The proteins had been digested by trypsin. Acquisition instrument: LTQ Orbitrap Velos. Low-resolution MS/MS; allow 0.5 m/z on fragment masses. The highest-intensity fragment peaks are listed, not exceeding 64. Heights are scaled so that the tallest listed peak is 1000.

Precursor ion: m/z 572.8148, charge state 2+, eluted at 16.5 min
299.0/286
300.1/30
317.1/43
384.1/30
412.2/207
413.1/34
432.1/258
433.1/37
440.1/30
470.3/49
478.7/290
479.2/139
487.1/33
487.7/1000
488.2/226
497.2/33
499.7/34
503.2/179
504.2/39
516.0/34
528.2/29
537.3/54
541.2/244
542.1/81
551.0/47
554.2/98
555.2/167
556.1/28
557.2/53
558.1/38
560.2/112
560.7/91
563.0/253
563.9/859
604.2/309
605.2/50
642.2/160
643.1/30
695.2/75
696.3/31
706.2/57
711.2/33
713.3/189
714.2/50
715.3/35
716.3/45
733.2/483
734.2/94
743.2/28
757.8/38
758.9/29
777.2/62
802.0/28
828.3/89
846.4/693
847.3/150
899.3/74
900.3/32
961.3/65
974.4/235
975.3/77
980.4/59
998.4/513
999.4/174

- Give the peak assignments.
  317.1 (y3), 432.1 (y4), 503.2 (y5), 604.2 (y6), 733.2 (y7), 846.4 (y8), 974.4 (y9), 487.7 (y9++), 299.0 (b3), 412.2 (b4), 541.2 (b5), 642.2 (b6), 713.3 (b7), 828.3 (b8), 899.3 (b9), 998.4 (b10), 716.3 (y7-NH3), 478.7 (y9-H2O++), 695.2 (b7-H2O), 980.4 (b10-H2O), 384.1 (a4), 563.9 (parent-H2O++), 413.1 (b4 iso1), 433.1 (y4 iso1), 504.2 (y5 iso1), 542.1 (b5 iso1), 605.2 (y6 iso1), 643.1 (b6 iso1), 714.2 (b7 iso1), 734.2 (y7 iso1), 847.3 (y8 iso1), 900.3 (b9 iso1), 975.3 (y9 iso1), 999.4 (b10 iso1)

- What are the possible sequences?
  AVQIETADAVK
Estimated confidence: very high

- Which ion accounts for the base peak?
  The peak at m/z 487.7 belongs to y9++, i.e. the last 9 residues (QIETADAVK), charge 2+.